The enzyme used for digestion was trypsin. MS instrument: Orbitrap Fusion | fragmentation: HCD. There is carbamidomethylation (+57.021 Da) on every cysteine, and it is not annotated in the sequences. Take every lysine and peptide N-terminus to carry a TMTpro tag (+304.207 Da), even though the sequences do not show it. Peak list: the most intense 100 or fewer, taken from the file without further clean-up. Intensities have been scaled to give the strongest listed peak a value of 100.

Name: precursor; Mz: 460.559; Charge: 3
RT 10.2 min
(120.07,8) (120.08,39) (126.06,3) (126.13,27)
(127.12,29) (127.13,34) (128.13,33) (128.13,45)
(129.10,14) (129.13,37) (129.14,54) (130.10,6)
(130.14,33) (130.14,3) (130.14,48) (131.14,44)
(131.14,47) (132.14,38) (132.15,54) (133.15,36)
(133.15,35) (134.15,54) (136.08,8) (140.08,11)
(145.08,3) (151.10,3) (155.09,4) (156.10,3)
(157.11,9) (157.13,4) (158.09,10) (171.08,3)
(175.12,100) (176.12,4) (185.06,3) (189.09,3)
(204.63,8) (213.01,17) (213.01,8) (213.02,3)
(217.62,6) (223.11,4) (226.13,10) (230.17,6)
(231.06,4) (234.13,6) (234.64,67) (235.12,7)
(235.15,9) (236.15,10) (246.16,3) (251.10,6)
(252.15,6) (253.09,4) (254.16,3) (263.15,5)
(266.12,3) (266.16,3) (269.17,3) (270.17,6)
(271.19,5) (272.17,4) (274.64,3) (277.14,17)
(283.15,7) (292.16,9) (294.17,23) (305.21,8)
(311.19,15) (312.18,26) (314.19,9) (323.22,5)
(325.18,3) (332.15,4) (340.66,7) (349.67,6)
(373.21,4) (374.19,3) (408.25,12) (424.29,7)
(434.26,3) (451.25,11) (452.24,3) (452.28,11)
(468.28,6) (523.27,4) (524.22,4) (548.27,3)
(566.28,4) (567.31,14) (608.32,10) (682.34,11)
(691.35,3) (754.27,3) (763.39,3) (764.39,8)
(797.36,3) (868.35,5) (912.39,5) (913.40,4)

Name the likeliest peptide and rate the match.
FDDDDHRR
Match confidence: 99%

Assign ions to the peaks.
imm F 120.08; tag reporter 126.13; tag reporter 127.12; tag reporter 127.13; tag reporter 128.13; tag reporter 128.13; tag reporter 129.13; tag reporter 129.14; tag reporter 130.14; tag reporter 130.14; tag reporter 130.14; tag reporter 131.14; tag reporter 131.14; tag reporter 132.14; tag reporter 132.15; tag reporter 133.15; tag reporter 133.15; tag reporter 134.15; y1-H2O 157.11; y1-NH3 158.09; y1 175.12; y1 M+1 176.12; y3-NH3²⁺ 226.13; int. DD 231.06; y3²⁺ 234.64; y3²⁺ M+1 235.15; int. DH 253.09; y4-H2O²⁺ 283.15; y4²⁺ 292.16; int. HR 294.17; intact tag 305.21; y2-NH3 314.19; y5-H2O²⁺ 340.66; y5²⁺ 349.67; a1 424.29; y3-NH3 451.25; b1 452.28; y3 468.28; int. DDHR 524.22; y4-NH3 566.28; b2 567.31; b3 682.34; b4 797.36; b5 912.39; b5 M+1 913.40

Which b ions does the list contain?
b1, b2, b3, b4 and b5.